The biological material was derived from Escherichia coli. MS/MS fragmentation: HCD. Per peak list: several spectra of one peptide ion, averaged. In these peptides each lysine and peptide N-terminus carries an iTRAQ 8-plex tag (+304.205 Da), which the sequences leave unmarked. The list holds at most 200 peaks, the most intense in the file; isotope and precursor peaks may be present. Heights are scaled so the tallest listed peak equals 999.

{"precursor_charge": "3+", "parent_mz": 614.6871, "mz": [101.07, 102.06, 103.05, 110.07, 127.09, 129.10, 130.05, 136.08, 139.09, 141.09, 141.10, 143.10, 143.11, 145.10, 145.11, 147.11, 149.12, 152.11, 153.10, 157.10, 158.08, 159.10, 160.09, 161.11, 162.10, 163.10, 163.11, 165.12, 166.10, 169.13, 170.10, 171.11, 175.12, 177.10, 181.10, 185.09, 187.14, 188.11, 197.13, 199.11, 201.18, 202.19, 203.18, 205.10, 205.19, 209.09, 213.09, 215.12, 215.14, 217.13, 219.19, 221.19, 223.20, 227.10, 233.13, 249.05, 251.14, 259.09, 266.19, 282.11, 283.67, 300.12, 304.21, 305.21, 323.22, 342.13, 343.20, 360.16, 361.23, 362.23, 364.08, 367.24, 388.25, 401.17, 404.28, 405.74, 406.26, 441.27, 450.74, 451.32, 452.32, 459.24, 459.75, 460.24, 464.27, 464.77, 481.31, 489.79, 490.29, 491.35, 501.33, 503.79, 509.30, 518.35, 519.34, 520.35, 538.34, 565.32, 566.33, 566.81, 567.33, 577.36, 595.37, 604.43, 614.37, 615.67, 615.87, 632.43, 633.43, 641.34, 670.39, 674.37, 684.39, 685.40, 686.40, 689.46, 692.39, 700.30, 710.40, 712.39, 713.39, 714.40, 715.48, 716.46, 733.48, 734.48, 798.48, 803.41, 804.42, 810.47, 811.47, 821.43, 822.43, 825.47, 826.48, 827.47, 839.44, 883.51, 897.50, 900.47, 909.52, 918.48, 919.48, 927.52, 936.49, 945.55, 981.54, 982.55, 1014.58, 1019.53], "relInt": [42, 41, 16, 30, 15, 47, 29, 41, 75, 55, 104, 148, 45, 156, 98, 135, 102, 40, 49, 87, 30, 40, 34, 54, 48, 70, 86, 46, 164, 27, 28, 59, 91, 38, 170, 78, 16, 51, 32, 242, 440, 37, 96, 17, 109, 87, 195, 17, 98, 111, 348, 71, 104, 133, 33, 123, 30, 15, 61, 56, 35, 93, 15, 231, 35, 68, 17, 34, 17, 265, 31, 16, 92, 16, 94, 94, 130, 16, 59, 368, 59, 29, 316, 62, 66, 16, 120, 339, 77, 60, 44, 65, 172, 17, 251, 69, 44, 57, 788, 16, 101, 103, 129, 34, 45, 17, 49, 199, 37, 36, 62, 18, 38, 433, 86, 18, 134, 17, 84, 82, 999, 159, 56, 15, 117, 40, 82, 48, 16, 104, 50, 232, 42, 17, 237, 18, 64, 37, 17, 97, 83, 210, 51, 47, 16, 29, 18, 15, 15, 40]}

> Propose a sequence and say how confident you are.
1. TLITPDSPFDK, confident, 99%

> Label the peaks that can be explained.
451.32 y1, 810.47 y4, 405.74 y4++, 897.50 y5, 406.26 b1, 519.34 b2, 632.43 b3, 733.48 b4, 945.55 b6, 501.33 b2-H2O, 1014.58 b7-H2O, 491.35 a2, 604.43 a3, 282.11 int(PDS-H2O), 300.12 int(PDS), 360.16 int(PFD), 401.17 int(TPDS), 305.21 cleaved tag, 452.32 y1 isotope, 520.35 b2 isotope, 633.43 b3 isotope, 734.48 b4 isotope, 811.47 y4 isotope

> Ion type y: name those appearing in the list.
y1, y4 and y5.